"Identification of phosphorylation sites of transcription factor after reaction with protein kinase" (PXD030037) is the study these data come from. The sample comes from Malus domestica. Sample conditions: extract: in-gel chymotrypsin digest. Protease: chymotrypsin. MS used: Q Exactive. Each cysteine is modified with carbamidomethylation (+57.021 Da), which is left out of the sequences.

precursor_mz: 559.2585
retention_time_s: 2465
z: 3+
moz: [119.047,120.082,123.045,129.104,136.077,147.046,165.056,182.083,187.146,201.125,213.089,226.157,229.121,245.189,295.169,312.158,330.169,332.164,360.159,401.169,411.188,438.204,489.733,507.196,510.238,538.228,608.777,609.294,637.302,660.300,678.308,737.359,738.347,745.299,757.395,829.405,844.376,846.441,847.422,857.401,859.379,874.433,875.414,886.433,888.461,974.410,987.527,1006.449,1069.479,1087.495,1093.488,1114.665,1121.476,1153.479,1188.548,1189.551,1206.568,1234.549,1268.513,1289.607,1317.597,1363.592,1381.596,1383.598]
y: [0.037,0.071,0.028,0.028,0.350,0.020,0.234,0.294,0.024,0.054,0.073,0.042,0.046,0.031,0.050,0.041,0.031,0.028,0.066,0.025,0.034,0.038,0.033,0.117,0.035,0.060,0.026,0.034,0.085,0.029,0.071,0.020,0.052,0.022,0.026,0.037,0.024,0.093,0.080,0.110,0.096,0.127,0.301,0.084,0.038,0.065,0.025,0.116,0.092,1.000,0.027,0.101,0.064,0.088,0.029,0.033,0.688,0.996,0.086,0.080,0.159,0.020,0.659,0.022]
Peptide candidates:
* LN(deam)GDHVTHPDFM(ox)LY (secure)
Mods: deamidation on N2 and oxidation on M12
Molecular formula: C75H106N18O24S
Calculated monoisotopic mass: 1674.7348 Da
Share of listed intensity explained: 72%
From protein: Glutathione S-transferase class-mu 26 kDa isozyme (P08515)
Residues: 143-156
Taxon: Schistosoma japonicum
Precursor neutral mass: 1674.754 Da
Assignments: y1 +Y at 182.08 | y2 +L at 295.17 | b2 +LN(deam) at 229.12 | b4 +GD at 401.17 | b5 +H at 538.23 | b6 +V at 637.30 | b7 +T at 738.35 | b8 +H at 875.41 | b8^2 at 438.20 | b10 +PD at 1087.50 | b11 +F at 1234.55 | b12 +M(ox) at 1381.60 | y6-CH4SO at 737.36 | b8-H2O at 857.40 | b10-H2O at 1069.48 | b11-H2O^2 at 608.78 | b12-CH4SO at 1317.60 | b12-H2O at 1363.59 | a2 at 201.13 | a5 at 510.24 | a11 at 1206.57 | PD internal at 213.09 | PDF internal at 360.16 | PDFM(ox) internal at 507.20 | Imm-F at 120.08 | Imm-Y at 136.08